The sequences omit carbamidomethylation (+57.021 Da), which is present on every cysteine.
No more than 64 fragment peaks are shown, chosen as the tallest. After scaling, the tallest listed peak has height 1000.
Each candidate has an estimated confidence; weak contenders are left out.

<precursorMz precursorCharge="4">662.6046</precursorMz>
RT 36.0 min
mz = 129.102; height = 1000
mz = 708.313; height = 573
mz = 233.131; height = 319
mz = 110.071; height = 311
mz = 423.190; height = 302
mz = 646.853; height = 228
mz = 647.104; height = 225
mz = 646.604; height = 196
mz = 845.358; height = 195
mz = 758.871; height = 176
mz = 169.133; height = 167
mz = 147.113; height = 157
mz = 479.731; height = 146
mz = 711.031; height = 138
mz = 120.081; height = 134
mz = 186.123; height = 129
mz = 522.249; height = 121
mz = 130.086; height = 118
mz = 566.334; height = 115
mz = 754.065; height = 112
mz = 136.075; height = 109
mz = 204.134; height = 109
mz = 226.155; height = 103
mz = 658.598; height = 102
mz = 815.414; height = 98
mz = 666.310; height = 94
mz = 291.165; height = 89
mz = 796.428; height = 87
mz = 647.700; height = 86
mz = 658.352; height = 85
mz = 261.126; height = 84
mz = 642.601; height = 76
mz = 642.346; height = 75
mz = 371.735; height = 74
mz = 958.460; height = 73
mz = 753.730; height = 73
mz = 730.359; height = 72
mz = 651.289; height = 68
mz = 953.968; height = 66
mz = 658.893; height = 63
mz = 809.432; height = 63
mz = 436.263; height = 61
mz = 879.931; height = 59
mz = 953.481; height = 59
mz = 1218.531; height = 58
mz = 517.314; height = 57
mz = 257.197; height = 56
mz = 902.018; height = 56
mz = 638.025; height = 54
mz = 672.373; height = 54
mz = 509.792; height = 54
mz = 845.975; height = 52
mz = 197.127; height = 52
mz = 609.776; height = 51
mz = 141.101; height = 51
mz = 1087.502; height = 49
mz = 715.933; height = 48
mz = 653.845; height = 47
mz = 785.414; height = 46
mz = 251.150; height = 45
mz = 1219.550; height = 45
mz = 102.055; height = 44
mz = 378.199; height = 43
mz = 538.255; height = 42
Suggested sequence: M(ox)LKKPKFELGKLMELHGEGSSSGK, probability 99%
Elemental formula: C116H195N31O35S2; Theoretical neutral mass: 2646.3873 Da; Precursor error: +0.7 ppm; Backbone bonds with an ion: 20 of 23; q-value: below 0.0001; Order not shown by the fragments: M1-L2, P5-K6, G19-S20
Fragment assignments:
102.055  E immonium
110.071  H immonium
120.081  F immonium
129.102  y(1)-H2O
130.086  y(1)-NH3
147.113  y(1)
186.123  y(2)-H2O
197.127  b(2)-CH4SO
204.134  y(2)
226.155  int(KP)
233.131  a(2)
251.150  int(LH)
257.197  int(KK)
261.126  b(2)
291.165  y(3)
371.735  b(6)^2
378.199  y(4)
423.190  y(9)^2
436.263  b(7)-H2O^2
479.731  y(10)^2
509.792  b(8)^2
517.314  b(4)
522.249  y(6)
566.334  b(9)^2
609.776  y(12)^2
646.604  p-CH4SO^4
646.853  p-CH4SO^4 13C
647.104  p-CH4SO^4 13C2
651.289  y(7)
658.352  p-NH3^4
658.598  p-NH3^4 13C
658.893  b(11)^2
666.310  y(13)^2
672.373  int(PKFELG)
708.313  y(8)
711.031  y(20)^3
730.359  y(14)^2
753.730  y(21)^3
754.065  y(21)^3 13C
758.871  y(15)^2
796.428  y(22)^3
815.414  y(16)^2
879.931  y(17)^2
902.018  b(15)^2
953.481  y(18)^2
958.460  y(10)
1087.502  y(11)
1218.531  y(12)

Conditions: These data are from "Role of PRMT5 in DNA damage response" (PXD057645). Sample origin: Homo sapiens. Enzyme: trypsin. Measured on Orbitrap Exploris 240 (HCD).